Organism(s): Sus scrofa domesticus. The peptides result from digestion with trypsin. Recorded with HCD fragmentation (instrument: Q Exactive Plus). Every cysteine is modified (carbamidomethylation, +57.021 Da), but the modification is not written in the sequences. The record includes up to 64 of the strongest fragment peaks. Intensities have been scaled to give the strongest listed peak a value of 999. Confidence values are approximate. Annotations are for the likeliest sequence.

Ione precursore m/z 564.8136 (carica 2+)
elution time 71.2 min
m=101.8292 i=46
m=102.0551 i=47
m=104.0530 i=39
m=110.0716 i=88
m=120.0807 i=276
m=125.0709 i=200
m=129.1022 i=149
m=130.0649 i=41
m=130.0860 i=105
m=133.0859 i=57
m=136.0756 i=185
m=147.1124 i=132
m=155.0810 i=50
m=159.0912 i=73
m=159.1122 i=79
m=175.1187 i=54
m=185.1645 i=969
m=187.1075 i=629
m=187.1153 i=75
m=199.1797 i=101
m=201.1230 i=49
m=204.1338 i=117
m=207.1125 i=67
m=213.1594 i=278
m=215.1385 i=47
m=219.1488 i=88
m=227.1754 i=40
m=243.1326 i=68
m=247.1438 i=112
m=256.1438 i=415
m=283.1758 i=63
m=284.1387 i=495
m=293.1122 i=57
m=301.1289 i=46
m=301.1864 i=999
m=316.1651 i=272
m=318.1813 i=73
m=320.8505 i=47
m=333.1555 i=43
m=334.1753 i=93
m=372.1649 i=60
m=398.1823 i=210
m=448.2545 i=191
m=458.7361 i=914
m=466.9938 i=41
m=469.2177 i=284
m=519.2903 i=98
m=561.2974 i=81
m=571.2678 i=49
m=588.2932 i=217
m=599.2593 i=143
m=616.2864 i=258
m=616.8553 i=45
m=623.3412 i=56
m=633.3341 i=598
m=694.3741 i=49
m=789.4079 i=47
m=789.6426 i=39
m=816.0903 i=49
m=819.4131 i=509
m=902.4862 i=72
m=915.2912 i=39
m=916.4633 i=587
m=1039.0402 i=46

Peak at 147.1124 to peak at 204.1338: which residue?
The residue matching the gap of 57.0214 is glycine (G), residue mass 57.0215.

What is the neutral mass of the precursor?
It is 1127.613 Da, since (m/z − 1.00728) × 2 gives that value.

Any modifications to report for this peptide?
Nope.

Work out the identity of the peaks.
y3 at 301.1864 | a2 at 185.1645 | y8^2+ at 458.7361 | y2-17 at 187.1075 | y6 at 633.3341 | y8 at 916.4633 | y7 at 819.4131 | internal PW at 284.1387 | internal PW-28 at 256.1438 | internal PWNA at 469.2177 | b2 at 213.1594 | imm. F at 120.0807 | internal AFP at 316.1651 | internal PWNAF at 616.2864 | internal PWN at 398.1823 | y4 at 448.2545 | y1-18 at 129.1022 | y1 at 147.1124 | y2 at 204.1338 | y1-17 at 130.0860 | y5 at 519.2903 | imm. W at 159.0912 | y3-18 at 283.1758 | internal WNA at 372.1649 | internal PG at 155.0810 | internal WN at 301.1289 | internal NAF at 333.1555

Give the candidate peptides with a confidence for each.
VLPWNAFPGK, confident

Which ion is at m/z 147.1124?
At m/z 147.1124 the ion is y1, which denotes the last residue (K), charge 1+.

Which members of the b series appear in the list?
b2.

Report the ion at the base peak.
The ion at m/z 301.1864 is y3, corresponding to the last 3 residues (PGK), charge 1+.

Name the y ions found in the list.
y1, y2, y3, y4, y5, y6, y7 and y8.